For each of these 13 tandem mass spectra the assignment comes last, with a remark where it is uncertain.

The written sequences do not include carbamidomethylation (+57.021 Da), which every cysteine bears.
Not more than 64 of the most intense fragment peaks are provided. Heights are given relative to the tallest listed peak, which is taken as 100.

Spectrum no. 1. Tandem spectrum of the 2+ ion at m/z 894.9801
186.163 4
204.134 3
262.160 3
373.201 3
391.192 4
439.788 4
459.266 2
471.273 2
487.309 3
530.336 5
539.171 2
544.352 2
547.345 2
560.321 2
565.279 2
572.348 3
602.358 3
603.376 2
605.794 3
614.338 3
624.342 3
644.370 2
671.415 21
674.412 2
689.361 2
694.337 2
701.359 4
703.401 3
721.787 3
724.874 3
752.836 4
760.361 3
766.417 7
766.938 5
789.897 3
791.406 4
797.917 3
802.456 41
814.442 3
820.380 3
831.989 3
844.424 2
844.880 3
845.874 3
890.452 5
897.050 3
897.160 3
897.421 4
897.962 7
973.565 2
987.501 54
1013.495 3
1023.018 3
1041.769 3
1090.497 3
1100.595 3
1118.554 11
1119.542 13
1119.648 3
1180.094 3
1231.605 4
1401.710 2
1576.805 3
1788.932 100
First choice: VLMK(hib)LMPPDSTTIEK
Estimated probability: 0.40
Close rivals: none of these 0.60
Interpreted peaks:
186.163 4 unknown
204.134 3 unknown
262.160 3 unknown
373.201 3 unknown
391.192 4 unknown
439.788 4 unknown
459.266 2 int LMK(hib)
471.273 2 unknown
487.309 3 unknown
530.336 5 unknown
539.171 2 unknown
544.352 2 unknown
547.345 2 unknown
560.321 2 unknown
565.279 2 unknown
572.348 3 int LMK(hib)L
602.358 3 unknown
603.376 2 unknown
605.794 3 unknown
614.338 3 unknown
624.342 3 unknown
644.370 2 unknown
671.415 21 b5
674.412 2 unknown
689.361 2 unknown
694.337 2 unknown
701.359 4 unknown
703.401 3 unknown
721.787 3 unknown
724.874 3 unknown
752.836 4 unknown
760.361 3 unknown
766.417 7 unknown
766.938 5 unknown
789.897 3 unknown
791.406 4 unknown
797.917 3 unknown
802.456 41 b6
814.442 3 unknown
820.380 3 unknown
831.989 3 unknown
844.424 2 unknown
844.880 3 unknown
845.874 3 unknown
890.452 5 y8
897.050 3 unknown
897.160 3 unknown
897.421 4 unknown
897.962 7 unknown
973.565 2 unknown
987.501 54 y9
1013.495 3 unknown
1023.018 3 unknown
1041.769 3 unknown
1090.497 3 unknown
1100.595 3 unknown
1118.554 11 y10
1119.542 13 unknown
1119.648 3 unknown
1180.094 3 unknown
1231.605 4 y11
1401.710 2 unknown
1576.805 3 y13
1788.932 100 unknown

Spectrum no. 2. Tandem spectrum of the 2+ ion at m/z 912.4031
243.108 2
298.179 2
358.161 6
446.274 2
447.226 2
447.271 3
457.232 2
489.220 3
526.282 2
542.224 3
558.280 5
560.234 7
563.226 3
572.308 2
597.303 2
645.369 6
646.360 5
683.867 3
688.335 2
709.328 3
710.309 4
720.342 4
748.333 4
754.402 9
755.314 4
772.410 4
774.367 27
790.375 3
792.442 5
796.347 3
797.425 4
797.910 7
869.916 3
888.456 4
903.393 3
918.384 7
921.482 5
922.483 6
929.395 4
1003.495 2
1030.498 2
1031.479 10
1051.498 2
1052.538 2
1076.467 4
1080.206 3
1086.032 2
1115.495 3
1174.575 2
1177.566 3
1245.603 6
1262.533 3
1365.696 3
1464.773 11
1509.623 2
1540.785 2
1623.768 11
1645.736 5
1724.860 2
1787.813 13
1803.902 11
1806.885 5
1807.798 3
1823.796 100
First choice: K(hib)TMDWFGYYGGPCR
Estimated probability: 0.40
Close rivals: none of these 0.60
Interpreted peaks:
243.108 2 unknown
298.179 2 b2-H2O
358.161 6 unknown
446.274 2 unknown
447.226 2 b3
447.271 3 unknown
457.232 2 unknown
489.220 3 y4
526.282 2 unknown
542.224 3 unknown
558.280 5 unknown
560.234 7 unknown
563.226 3 unknown
572.308 2 unknown
597.303 2 unknown
645.369 6 unknown
646.360 5 unknown
683.867 3 unknown
688.335 2 unknown
709.328 3 unknown
710.309 4 unknown
720.342 4 a5
748.333 4 b5
754.402 9 unknown
755.314 4 unknown
772.410 4 unknown
774.367 27 unknown
790.375 3 unknown
792.442 5 unknown
796.347 3 unknown
797.425 4 unknown
797.910 7 unknown
869.916 3 unknown
888.456 4 unknown
903.393 3 precursor-H2O 2+
918.384 7 unknown
921.482 5 unknown
922.483 6 unknown
929.395 4 y8
1003.495 2 unknown
1030.498 2 unknown
1031.479 10 unknown
1051.498 2 unknown
1052.538 2 unknown
1076.467 4 y9
1080.206 3 unknown
1086.032 2 unknown
1115.495 3 b8
1174.575 2 unknown
1177.566 3 unknown
1245.603 6 unknown
1262.533 3 y10
1365.696 3 unknown
1464.773 11 unknown
1509.623 2 unknown
1540.785 2 unknown
1623.768 11 unknown
1645.736 5 unknown
1724.860 2 unknown
1787.813 13 unknown
1803.902 11 unknown
1806.885 5 unknown
1807.798 3 unknown
1823.796 100 precursor

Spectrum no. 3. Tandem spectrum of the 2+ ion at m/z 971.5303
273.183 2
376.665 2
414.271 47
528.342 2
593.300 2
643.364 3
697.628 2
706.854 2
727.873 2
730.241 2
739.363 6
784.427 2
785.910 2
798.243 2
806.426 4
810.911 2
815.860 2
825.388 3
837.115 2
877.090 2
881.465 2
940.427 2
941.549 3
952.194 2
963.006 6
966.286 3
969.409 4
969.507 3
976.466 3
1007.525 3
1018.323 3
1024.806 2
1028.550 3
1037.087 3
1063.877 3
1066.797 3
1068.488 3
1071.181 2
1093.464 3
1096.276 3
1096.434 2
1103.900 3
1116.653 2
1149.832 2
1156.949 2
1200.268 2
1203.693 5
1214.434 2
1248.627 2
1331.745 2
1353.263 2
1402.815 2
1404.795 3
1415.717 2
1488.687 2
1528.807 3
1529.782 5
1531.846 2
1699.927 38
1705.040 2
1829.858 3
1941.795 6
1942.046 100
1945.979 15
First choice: ELPAEAQSK(hib)DFLIPIGK
Estimated probability: 0.85
Close rivals: none of these 0.15
Mods: hydroxyisobutyrylation on K9 | Monoisotopic mass: 1941.0459 Da | Intensity explained: 60% | Source protein: Pyruvate dehydrogenase E1 component subunit beta, mitochondrial (Pdhb, Q9D051) | Cleavage: one end was not made by the enzyme
Interpreted peaks:
273.183 2 unknown
376.665 2 unknown
414.271 47 y4
528.342 2 unknown
593.300 2 b6-H2O
643.364 3 unknown
697.628 2 unknown
706.854 2 unknown
727.873 2 unknown
730.241 2 unknown
739.363 6 b7
784.427 2 unknown
785.910 2 unknown
798.243 2 unknown
806.426 4 unknown
810.911 2 unknown
815.860 2 unknown
825.388 3 unknown
837.115 2 unknown
877.090 2 unknown
881.465 2 unknown
940.427 2 unknown
941.549 3 unknown
952.194 2 unknown
963.006 6 precursor-NH3 2+
966.286 3 unknown
969.409 4 unknown
969.507 3 unknown
976.466 3 unknown
1007.525 3 unknown
1018.323 3 unknown
1024.806 2 unknown
1028.550 3 unknown
1037.087 3 unknown
1063.877 3 unknown
1066.797 3 unknown
1068.488 3 unknown
1071.181 2 unknown
1093.464 3 unknown
1096.276 3 unknown
1096.434 2 unknown
1103.900 3 unknown
1116.653 2 y9
1149.832 2 unknown
1156.949 2 unknown
1200.268 2 unknown
1203.693 5 y10
1214.434 2 unknown
1248.627 2 unknown
1331.745 2 y11
1353.263 2 unknown
1402.815 2 y12
1404.795 3 unknown
1415.717 2 b12
1488.687 2 unknown
1528.807 3 b13
1529.782 5 unknown
1531.846 2 y13
1699.927 38 y15
1705.040 2 unknown
1829.858 3 unknown
1941.795 6 unknown
1942.046 100 precursor
1945.979 15 unknown

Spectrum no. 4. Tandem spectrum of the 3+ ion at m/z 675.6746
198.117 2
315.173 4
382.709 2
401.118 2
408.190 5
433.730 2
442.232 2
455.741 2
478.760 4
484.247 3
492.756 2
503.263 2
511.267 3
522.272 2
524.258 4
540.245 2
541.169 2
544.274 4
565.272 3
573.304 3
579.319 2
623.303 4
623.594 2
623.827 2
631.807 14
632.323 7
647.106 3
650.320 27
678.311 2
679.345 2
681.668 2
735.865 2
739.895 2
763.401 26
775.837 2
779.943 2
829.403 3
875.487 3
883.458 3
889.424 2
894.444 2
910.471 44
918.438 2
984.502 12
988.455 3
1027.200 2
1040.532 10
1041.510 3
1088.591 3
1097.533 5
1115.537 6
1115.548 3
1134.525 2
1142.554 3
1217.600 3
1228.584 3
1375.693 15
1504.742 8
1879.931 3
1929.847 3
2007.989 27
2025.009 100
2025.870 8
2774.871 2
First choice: KPEEAK(hib)NTMFLEICTK
Estimated probability: 0.85
Close rivals: none of these 0.15
Mods: hydroxyisobutyrylation on K6 | Monoisotopic mass: 2023.9958 Da | Intensity explained: 67% | Source protein: Complement C3 (C3, P01027)
Interpreted peaks:
198.117 2 unknown
315.173 4 unknown
382.709 2 unknown
401.118 2 unknown
408.190 5 y3
433.730 2 unknown
442.232 2 b7 2+
455.741 2 y7 2+
478.760 4 unknown
484.247 3 b4
492.756 2 b8 2+
503.263 2 y4-H2O
511.267 3 unknown
522.272 2 unknown
524.258 4 unknown
540.245 2 unknown
541.169 2 unknown
544.274 4 unknown
565.272 3 unknown
573.304 3 unknown
579.319 2 unknown
623.303 4 b10-NH3 2+
623.594 2 unknown
623.827 2 unknown
631.807 14 b10 2+
632.323 7 unknown
647.106 3 unknown
650.320 27 y5
678.311 2 unknown
679.345 2 b11-H2O 2+
681.668 2 unknown
735.865 2 y11 2+
739.895 2 unknown
763.401 26 y6
775.837 2 unknown
779.943 2 unknown
829.403 3 unknown
875.487 3 unknown
883.458 3 b7
889.424 2 b14 2+
894.444 2 unknown
910.471 44 y7
918.438 2 unknown
984.502 12 b8
988.455 3 unknown
1027.200 2 unknown
1040.532 10 unknown
1041.510 3 y8
1088.591 3 unknown
1097.533 5 b9-H2O
1115.537 6 b9
1115.548 3 unknown
1134.525 2 unknown
1142.554 3 y9
1217.600 3 unknown
1228.584 3 unknown
1375.693 15 b11
1504.742 8 b12
1879.931 3 unknown
1929.847 3 unknown
2007.989 27 unknown
2025.009 100 precursor
2025.870 8 unknown
2774.871 2 unknown

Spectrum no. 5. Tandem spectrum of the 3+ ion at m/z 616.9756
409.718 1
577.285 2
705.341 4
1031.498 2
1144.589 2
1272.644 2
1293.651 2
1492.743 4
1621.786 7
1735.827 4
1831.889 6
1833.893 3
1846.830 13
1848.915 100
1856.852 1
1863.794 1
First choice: no confident match

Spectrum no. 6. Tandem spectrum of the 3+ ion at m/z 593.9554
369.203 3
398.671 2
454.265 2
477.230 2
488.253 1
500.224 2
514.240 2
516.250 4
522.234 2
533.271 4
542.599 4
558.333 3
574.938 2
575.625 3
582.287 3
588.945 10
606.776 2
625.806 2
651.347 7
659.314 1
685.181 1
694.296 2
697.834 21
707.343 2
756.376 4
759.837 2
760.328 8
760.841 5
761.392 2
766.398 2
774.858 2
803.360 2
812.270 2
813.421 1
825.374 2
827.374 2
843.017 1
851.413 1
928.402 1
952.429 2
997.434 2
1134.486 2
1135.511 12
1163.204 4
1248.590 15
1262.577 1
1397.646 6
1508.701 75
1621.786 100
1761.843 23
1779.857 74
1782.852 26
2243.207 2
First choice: GTINFLHADCDK(hib)FR
Estimated probability: 0.90
Close rivals: n/a
Mods: hydroxyisobutyrylation on K12 | Monoisotopic mass: 1778.8410 Da | Intensity explained: 62% | Source protein: Endoplasmic reticulum resident protein 44 (Erp44, Q9D1Q6)
Interpreted peaks:
369.203 3 unknown
398.671 2 unknown
454.265 2 unknown
477.230 2 unknown
488.253 1 unknown
500.224 2 unknown
514.240 2 unknown
516.250 4 b5-NH3
522.234 2 unknown
533.271 4 b5
542.599 4 unknown
558.333 3 unknown
574.938 2 unknown
575.625 3 unknown
582.287 3 unknown
588.945 10 unknown
606.776 2 unknown
625.806 2 unknown
651.347 7 y4
659.314 1 unknown
685.181 1 unknown
694.296 2 unknown
697.834 21 y10 2+
707.343 2 unknown
756.376 4 unknown
759.837 2 unknown
760.328 8 unknown
760.841 5 unknown
761.392 2 unknown
766.398 2 b7-NH3
774.858 2 unknown
803.360 2 b13 2+
812.270 2 unknown
813.421 1 unknown
825.374 2 unknown
827.374 2 unknown
843.017 1 unknown
851.413 1 unknown
928.402 1 unknown
952.429 2 unknown
997.434 2 y7
1134.486 2 y8
1135.511 12 unknown
1163.204 4 unknown
1248.590 15 unknown
1262.577 1 unknown
1397.646 6 unknown
1508.701 75 y11
1621.786 100 y12
1761.843 23 unknown
1779.857 74 precursor
1782.852 26 unknown
2243.207 2 unknown

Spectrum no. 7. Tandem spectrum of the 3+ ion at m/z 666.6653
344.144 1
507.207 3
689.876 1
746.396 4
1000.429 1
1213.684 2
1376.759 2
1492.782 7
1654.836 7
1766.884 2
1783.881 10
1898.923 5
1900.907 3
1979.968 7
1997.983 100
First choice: VDEYDYSKPIQGQQK(lac)K
Estimated probability: 0.35
Close rivals: VDEYDYSK(lac)PIQGQQKK 0.05; none of these 0.60
Interpreted peaks (best match):
344.144 1 b3
507.207 3 b4
689.876 1 unknown
746.396 4 y12 2+
1000.429 1 b8
1213.684 2 y10
1376.759 2 y11
1492.782 7 unknown
1654.836 7 y13
1766.884 2 unknown
1783.881 10 y14
1898.923 5 y15
1900.907 3 unknown
1979.968 7 unknown
1997.983 100 precursor

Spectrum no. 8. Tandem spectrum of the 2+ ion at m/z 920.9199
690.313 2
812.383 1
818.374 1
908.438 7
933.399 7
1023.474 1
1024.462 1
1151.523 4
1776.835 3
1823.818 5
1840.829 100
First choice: M(ox)AQEK(hib)QDPGTEFTEK
Estimated probability: 0.35
Close rivals: none of these 0.65
Interpreted peaks:
690.313 2 b5
812.383 1 unknown
818.374 1 b6
908.438 7 y8
933.399 7 b7
1023.474 1 y9
1024.462 1 unknown
1151.523 4 y10
1776.835 3 unknown
1823.818 5 unknown
1840.829 100 precursor

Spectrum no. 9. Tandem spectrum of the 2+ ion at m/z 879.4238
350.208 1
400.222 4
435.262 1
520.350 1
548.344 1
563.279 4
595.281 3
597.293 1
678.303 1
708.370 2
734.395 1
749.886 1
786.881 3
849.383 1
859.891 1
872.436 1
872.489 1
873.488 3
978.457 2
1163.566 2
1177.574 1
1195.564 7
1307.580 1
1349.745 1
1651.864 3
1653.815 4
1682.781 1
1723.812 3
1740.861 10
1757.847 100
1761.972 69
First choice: ANK(hib)YDGSDLIAM(ox)TTR
Estimated probability: 0.40
Close rivals: none of these 0.60
Interpreted peaks:
350.208 1 unknown
400.222 4 b3
435.262 1 unknown
520.350 1 unknown
548.344 1 unknown
563.279 4 b4
595.281 3 y5
597.293 1 unknown
678.303 1 b5
708.370 2 y6
734.395 1 unknown
749.886 1 unknown
786.881 3 y13 2+
849.383 1 unknown
859.891 1 unknown
872.436 1 unknown
872.489 1 unknown
873.488 3 unknown
978.457 2 unknown
1163.566 2 b10
1177.574 1 y11-H2O
1195.564 7 y11
1307.580 1 unknown
1349.745 1 unknown
1651.864 3 unknown
1653.815 4 unknown
1682.781 1 unknown
1723.812 3 unknown
1740.861 10 unknown
1757.847 100 precursor
1761.972 69 unknown

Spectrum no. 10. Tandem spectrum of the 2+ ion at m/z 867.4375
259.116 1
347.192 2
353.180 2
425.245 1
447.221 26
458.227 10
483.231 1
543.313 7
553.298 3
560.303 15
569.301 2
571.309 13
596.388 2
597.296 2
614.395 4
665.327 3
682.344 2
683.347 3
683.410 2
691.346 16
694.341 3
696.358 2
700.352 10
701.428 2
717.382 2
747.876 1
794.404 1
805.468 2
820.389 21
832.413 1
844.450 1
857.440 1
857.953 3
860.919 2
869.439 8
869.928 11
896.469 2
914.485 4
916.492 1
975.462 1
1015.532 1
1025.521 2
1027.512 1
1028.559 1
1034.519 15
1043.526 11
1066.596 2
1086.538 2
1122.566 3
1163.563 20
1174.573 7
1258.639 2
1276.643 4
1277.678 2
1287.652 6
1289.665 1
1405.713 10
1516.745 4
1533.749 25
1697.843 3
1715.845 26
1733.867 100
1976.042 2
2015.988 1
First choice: SIEQLEK(hib)EMLN(deam)GQK
Estimated probability: 0.80
Close rivals: SIEQLEK(hib)EMLNGQ(deam)K 0.10
Source protein: Glycerol-3-phosphate dehydrogenase [NAD(+)], cytoplasmic (Gpd1, P13707)
Interpreted peaks (best match):
259.116 1 unknown
347.192 2 unknown
353.180 2 unknown
425.245 1 unknown
447.221 26 y4
458.227 10 b4
483.231 1 unknown
543.313 7 a5
553.298 3 b5-H2O
560.303 15 y5
569.301 2 unknown
571.309 13 b5
596.388 2 unknown
597.296 2 unknown
614.395 4 unknown
665.327 3 unknown
682.344 2 b6-H2O
683.347 3 unknown
683.410 2 unknown
691.346 16 y6
694.341 3 y11-NH3 2+
696.358 2 unknown
700.352 10 b6
701.428 2 unknown
717.382 2 unknown
747.876 1 unknown
794.404 1 unknown
805.468 2 unknown
820.389 21 y7
832.413 1 unknown
844.450 1 unknown
857.440 1 unknown
857.953 3 unknown
860.919 2 unknown
869.439 8 unknown
869.928 11 unknown
896.469 2 b7-H2O
914.485 4 b7
916.492 1 unknown
975.462 1 unknown
1015.532 1 a8
1025.521 2 b8-H2O
1027.512 1 unknown
1028.559 1 unknown
1034.519 15 y8
1043.526 11 b8
1066.596 2 unknown
1086.538 2 unknown
1122.566 3 unknown
1163.563 20 y9
1174.573 7 b9
1258.639 2 y10-H2O
1276.643 4 y10
1277.678 2 unknown
1287.652 6 b10
1289.665 1 unknown
1405.713 10 unknown
1516.745 4 unknown
1533.749 25 y12
1697.843 3 unknown
1715.845 26 unknown
1733.867 100 precursor
1976.042 2 unknown
2015.988 1 unknown

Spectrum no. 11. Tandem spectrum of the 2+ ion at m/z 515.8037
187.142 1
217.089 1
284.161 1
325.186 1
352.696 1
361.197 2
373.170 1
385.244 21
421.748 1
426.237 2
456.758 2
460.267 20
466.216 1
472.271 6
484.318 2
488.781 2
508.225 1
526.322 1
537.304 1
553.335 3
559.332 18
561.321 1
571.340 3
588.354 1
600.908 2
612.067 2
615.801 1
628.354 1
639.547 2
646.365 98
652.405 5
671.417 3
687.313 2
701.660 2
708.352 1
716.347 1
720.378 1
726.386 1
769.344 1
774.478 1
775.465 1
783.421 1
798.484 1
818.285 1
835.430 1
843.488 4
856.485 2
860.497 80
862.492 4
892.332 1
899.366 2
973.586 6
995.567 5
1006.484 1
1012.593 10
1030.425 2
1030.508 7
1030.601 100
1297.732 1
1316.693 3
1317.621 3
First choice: GLK(hib)SVVWR
Estimated probability: 0.90
Close rivals: n/a
Mods: hydroxyisobutyrylation on K3 | Monoisotopic mass: 1029.5971 Da | Intensity explained: 81%
Interpreted peaks:
187.142 1 unknown
217.089 1 unknown
284.161 1 unknown
325.186 1 unknown
352.696 1 unknown
361.197 2 y2
373.170 1 unknown
385.244 21 b3
421.748 1 y6-H2O 2+
426.237 2 unknown
456.758 2 unknown
460.267 20 y3
466.216 1 unknown
472.271 6 b4
484.318 2 unknown
488.781 2 unknown
508.225 1 unknown
526.322 1 unknown
537.304 1 unknown
553.335 3 b5-H2O
559.332 18 y4
561.321 1 unknown
571.340 3 b5
588.354 1 unknown
600.908 2 unknown
612.067 2 unknown
615.801 1 unknown
628.354 1 y5-H2O
639.547 2 unknown
646.365 98 y5
652.405 5 b6-H2O
671.417 3 unknown
687.313 2 unknown
701.660 2 unknown
708.352 1 unknown
716.347 1 unknown
720.378 1 unknown
726.386 1 unknown
769.344 1 unknown
774.478 1 unknown
775.465 1 unknown
783.421 1 unknown
798.484 1 unknown
818.285 1 unknown
835.430 1 unknown
843.488 4 y6-NH3
856.485 2 b7
860.497 80 y6
862.492 4 unknown
892.332 1 unknown
899.366 2 unknown
973.586 6 y7
995.567 5 unknown
1006.484 1 unknown
1012.593 10 unknown
1030.425 2 unknown
1030.508 7 unknown
1030.601 100 precursor
1297.732 1 unknown
1316.693 3 unknown
1317.621 3 unknown

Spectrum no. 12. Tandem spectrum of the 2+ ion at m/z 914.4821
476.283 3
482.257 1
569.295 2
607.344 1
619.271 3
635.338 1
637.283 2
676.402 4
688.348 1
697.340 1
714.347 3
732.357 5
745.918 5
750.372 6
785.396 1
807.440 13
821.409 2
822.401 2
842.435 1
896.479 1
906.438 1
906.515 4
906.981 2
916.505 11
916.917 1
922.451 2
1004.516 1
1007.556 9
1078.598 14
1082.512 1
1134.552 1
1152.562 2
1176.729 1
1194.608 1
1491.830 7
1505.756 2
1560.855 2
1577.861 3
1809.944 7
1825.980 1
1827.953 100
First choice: YSSPTTIATVMSLSK(hib)R
Estimated probability: 0.90
Close rivals: n/a
Mods: hydroxyisobutyrylation on K15 | Monoisotopic mass: 1826.9448 Da | Intensity explained: 77% | Source protein: Peroxisomal bifunctional enzyme (Ehhadh, Q9DBM2)
Interpreted peaks:
476.283 3 y3
482.257 1 unknown
569.295 2 unknown
607.344 1 unknown
619.271 3 b6-H2O
635.338 1 unknown
637.283 2 b6
676.402 4 y5
688.348 1 unknown
697.340 1 unknown
714.347 3 unknown
732.357 5 b7-H2O
745.918 5 y13 2+
750.372 6 b7
785.396 1 unknown
807.440 13 y6
821.409 2 b8
822.401 2 unknown
842.435 1 unknown
896.479 1 unknown
906.438 1 unknown
906.515 4 y7
906.981 2 unknown
916.505 11 unknown
916.917 1 unknown
922.451 2 b9
1004.516 1 unknown
1007.556 9 y8
1078.598 14 y9
1082.512 1 unknown
1134.552 1 b11-H2O
1152.562 2 b11
1176.729 1 unknown
1194.608 1 unknown
1491.830 7 unknown
1505.756 2 unknown
1560.855 2 y14-NH3
1577.861 3 y14
1809.944 7 unknown
1825.980 1 unknown
1827.953 100 precursor

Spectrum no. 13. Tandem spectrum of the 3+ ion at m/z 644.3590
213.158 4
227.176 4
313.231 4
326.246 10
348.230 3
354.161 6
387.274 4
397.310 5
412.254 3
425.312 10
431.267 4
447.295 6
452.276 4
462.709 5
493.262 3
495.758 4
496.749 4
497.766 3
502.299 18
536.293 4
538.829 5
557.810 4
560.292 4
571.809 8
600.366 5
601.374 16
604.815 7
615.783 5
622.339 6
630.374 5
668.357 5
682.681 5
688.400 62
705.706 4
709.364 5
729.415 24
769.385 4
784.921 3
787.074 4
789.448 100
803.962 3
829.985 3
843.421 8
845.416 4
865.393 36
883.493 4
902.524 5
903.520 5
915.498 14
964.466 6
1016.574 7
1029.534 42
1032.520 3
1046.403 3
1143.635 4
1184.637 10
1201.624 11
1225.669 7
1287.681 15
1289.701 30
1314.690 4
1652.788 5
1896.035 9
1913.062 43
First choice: K(hib)SKEVAWNLTSVDLVR
Estimated probability: 0.80
Close rivals: KSK(hib)EVAWNLTSVDLVR 0.10
Interpreted peaks (best match):
213.158 4 int LV
227.176 4 unknown
313.231 4 unknown
326.246 10 unknown
348.230 3 unknown
354.161 6 unknown
387.274 4 y3
397.310 5 unknown
412.254 3 b3-H2O
425.312 10 unknown
431.267 4 unknown
447.295 6 unknown
452.276 4 unknown
462.709 5 unknown
493.262 3 unknown
495.758 4 unknown
496.749 4 unknown
497.766 3 unknown
502.299 18 y4
536.293 4 unknown
538.829 5 unknown
557.810 4 unknown
560.292 4 unknown
571.809 8 b9 2+
600.366 5 unknown
601.374 16 y5
604.815 7 unknown
615.783 5 unknown
622.339 6 b10 2+
630.374 5 unknown
668.357 5 unknown
682.681 5 unknown
688.400 62 y6
705.706 4 unknown
709.364 5 unknown
729.415 24 b6
769.385 4 unknown
784.921 3 unknown
787.074 4 unknown
789.448 100 y7
803.962 3 unknown
829.985 3 unknown
843.421 8 unknown
845.416 4 unknown
865.393 36 unknown
883.493 4 unknown
902.524 5 y8
903.520 5 y8 isotope
915.498 14 b7
964.466 6 unknown
1016.574 7 y9
1029.534 42 b8
1032.520 3 unknown
1046.403 3 unknown
1143.635 4 unknown
1184.637 10 y10-H2O
1201.624 11 unknown
1225.669 7 b10-H2O
1287.681 15 unknown
1289.701 30 unknown
1314.690 4 unknown
1652.788 5 unknown
1896.035 9 unknown
1913.062 43 unknown

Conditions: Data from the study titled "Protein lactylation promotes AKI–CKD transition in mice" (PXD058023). Derived from Mus musculus. The protein sample was treated with trypsin for digestion. Measured on timsTOF Pro. The software merged each recognised isotope cluster into one peak at charge 1.